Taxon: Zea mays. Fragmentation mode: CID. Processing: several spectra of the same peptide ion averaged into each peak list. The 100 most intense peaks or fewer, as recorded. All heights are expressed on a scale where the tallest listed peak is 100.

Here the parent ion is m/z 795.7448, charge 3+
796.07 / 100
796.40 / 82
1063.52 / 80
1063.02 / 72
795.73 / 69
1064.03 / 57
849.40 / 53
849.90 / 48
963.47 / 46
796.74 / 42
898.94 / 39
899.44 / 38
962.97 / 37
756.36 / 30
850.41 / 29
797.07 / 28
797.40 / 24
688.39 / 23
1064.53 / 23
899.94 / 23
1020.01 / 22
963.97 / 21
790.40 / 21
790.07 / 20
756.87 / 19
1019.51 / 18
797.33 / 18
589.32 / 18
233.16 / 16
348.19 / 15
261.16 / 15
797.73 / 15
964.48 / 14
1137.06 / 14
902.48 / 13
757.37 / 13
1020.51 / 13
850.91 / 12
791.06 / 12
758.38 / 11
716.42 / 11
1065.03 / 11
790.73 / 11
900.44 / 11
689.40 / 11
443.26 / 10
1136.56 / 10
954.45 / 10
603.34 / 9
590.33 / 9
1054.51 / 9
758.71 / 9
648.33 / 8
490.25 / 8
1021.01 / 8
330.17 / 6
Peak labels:
233.16  a2
261.16  b2
330.17  b3-H2O
348.19  b3
443.26  b4-H2O
490.25  y4
589.32  b5
590.33  b5 iso1
603.34  y5
648.33  y12^2
688.39  b6
689.40  b6 iso1
716.42  y6
756.36  y14^2
756.87  y14^2 iso1
757.37  y14^2 iso2
790.07  prec-NH3^3
790.40  prec-NH3^3 iso1
790.73  prec-NH3^3 iso2
791.06  prec-NH3^3 iso3
795.73  prec^3
796.07  prec^3 iso1
796.40  prec^3 iso2
796.74  prec^3 iso3
849.40  y15^2
849.90  y15^2 iso1
850.41  y15^2 iso2
850.91  y15^2 iso3
898.94  y16^2
899.44  y16^2 iso1
899.94  y16^2 iso2
900.44  y16^2 iso3
902.48  y8
954.45  y17-NH3^2
962.97  y17^2
963.47  y17^2 iso1
963.97  y17^2 iso2
964.48  y17^2 iso3
1019.51  y18^2
1020.01  y18^2 iso1
1020.51  y18^2 iso2
1021.01  y18^2 iso3
1054.51  y19-NH3^2
1063.02  y19^2
1063.52  y19^2 iso1
1064.03  y19^2 iso2
1064.53  y19^2 iso3
1136.56  y20^2
1137.06  y20^2 iso1
Sequences that fit:
1) LFSLQVWSEHAGQGELIESVR | 99%
Theoretical neutral mass: 2384.2125 Da | Explained intensity: 92%